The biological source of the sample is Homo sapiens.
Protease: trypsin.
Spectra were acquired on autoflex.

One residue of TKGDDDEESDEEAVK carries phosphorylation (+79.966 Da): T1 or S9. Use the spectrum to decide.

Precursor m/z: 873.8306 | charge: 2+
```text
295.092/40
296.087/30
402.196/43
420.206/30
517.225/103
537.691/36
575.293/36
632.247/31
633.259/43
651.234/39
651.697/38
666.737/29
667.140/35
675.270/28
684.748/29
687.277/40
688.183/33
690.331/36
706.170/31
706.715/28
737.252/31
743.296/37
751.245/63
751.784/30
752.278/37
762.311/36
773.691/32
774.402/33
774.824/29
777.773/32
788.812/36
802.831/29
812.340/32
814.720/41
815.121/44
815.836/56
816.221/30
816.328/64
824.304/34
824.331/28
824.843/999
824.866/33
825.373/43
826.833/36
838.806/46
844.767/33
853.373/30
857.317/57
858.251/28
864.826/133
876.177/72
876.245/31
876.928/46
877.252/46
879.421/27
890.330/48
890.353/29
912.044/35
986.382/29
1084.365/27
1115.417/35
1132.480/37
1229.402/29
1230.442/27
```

It is on S9, making the peptide TKGDDDEES[Phospho]DEEAVK. Fits S9, not T1: b(5) at 517.225, y(7) at 857.317 and b(8) at 890.330.

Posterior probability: 99%
Peak labels: 402.196: b(4), 517.225: b(5), 537.691: b(10)-H3PO4++, 575.293: y(5), 632.247: b(6), 666.737: b(12)-H3PO4++, 690.331: y(6), 706.715: b(12)-H2O++, 743.296: b(7)-H2O, 751.245: b(13)++, 751.784: b(14)-H3PO4++, 824.843: precursor-H3PO4++, 857.317: y(7), 864.826: precursor-H2O++, 890.330: b(8), 986.382: y(8), 1115.417: y(9), 1132.480: y(10)-H3PO4, 1230.442: y(10)